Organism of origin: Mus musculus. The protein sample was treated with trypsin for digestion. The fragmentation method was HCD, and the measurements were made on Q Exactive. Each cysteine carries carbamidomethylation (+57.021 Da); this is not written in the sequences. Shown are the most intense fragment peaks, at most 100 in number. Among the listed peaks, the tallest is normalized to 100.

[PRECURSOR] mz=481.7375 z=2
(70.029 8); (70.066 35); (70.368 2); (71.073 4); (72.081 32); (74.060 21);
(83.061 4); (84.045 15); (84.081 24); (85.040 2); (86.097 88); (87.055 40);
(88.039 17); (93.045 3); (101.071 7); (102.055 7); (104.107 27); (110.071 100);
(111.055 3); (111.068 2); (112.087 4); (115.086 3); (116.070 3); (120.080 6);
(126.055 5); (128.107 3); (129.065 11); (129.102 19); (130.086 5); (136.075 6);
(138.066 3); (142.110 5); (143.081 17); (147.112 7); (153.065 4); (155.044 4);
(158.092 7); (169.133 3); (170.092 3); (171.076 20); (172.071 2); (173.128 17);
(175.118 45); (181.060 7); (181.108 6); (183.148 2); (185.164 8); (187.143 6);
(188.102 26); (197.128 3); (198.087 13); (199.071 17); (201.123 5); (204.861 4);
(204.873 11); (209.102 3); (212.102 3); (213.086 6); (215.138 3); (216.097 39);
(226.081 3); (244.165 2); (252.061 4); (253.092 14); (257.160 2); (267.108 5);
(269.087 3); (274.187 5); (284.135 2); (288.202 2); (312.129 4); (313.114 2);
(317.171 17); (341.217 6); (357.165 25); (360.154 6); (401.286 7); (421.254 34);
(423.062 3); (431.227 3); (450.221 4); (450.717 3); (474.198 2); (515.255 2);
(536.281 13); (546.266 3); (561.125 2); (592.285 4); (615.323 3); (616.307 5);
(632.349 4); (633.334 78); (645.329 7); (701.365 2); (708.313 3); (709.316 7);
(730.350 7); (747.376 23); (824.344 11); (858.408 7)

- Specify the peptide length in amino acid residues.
  8 residues.

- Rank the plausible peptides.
  NTNPN[Deamidated]FVR
Match confidence: 99%

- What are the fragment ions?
  175.118 -> y(1), 274.187 -> y(2), 421.254 -> y(3), 536.281 -> y(4), 633.334 -> y(5), 317.171 -> y(5)++, 747.376 -> y(6), 216.097 -> b(2), 158.092 -> y(1)-NH3, 257.160 -> y(2)-NH3, 616.307 -> y(5)-NH3, 730.350 -> y(6)-NH3, 198.087 -> b(2)-H2O, 199.071 -> b(2)-NH3, 312.129 -> b(3)-H2O, 313.114 -> b(3)-NH3, 87.055 -> a(1), 188.102 -> a(2), 360.154 -> PN[Deamidated]F internal, 474.198 -> NPN[Deamidated]F internal, 70.066 -> imm(P), 72.081 -> imm(V), 74.060 -> imm(T), 112.087 -> imm(R-NH3), 120.080 -> imm(F)

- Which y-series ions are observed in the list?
  y1, y2, y3, y4, y5 and y6.

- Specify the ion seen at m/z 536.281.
  Ion: y(4). m/z: 536.281. Corresponds to the last 4 residues (NFVR), charge 1+.

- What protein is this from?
  Myosin-10 (Myh10, Q61879), residues 670 to 677; number of other genes with the same peptide: 1.

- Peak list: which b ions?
  b2.